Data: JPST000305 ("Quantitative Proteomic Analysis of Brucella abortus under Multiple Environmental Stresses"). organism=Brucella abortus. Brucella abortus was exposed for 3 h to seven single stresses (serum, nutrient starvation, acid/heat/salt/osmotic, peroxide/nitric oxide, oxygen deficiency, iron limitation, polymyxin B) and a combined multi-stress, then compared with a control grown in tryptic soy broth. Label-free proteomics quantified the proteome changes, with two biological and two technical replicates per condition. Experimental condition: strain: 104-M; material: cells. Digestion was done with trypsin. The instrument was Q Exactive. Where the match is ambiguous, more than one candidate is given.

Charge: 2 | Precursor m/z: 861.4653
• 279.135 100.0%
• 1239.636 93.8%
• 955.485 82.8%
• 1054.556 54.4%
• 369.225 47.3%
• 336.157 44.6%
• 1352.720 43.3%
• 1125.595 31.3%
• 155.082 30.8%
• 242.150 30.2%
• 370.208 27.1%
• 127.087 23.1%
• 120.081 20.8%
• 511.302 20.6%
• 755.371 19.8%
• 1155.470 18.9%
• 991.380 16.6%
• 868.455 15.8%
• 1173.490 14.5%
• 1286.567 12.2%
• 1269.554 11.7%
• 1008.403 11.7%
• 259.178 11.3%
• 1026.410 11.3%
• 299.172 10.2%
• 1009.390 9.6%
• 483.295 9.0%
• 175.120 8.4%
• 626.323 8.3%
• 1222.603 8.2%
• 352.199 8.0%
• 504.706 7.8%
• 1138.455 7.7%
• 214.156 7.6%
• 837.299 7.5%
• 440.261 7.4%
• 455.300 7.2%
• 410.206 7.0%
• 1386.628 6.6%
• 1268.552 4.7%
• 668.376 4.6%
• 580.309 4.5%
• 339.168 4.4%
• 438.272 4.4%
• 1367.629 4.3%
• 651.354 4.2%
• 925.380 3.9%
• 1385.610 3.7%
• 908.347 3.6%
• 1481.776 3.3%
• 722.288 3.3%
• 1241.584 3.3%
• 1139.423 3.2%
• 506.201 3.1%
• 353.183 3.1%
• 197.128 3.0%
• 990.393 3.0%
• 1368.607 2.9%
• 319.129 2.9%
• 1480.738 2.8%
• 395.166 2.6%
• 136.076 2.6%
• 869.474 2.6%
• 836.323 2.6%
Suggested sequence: AGIQINAVSIEDAAPPR
Assignment confidence: very high
Alternatives: none in contention
Molecular formula: C74H124N22O25; Matched intensity: 56%; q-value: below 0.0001; Protein match: Protein HflK (hlfK, Q57CB1); Residues: 232-248; Neutral mass: 1720.916 Da; Stretches of unproven order: A1-I3
Annotated peaks: 175.120 (y1); 214.156 (a3); 242.150 (b3); 299.172 (int. GIQ); 352.199 (b4-H2O); 353.183 (b4-NH3); 369.225 (y3); 370.208 (b4); 440.261 (y4); 455.300 (a5); 483.295 (b5); 511.302 (y5); 580.309 (b6-NH3); 626.323 (y6); 651.354 (b7-NH3); 668.376 (b7); 755.371 (y7); 868.455 (y8); 955.485 (y9); 1054.556 (y10); 1125.595 (y11); 1222.603 (y12-NH3); 1239.636 (y12); 1352.720 (y13)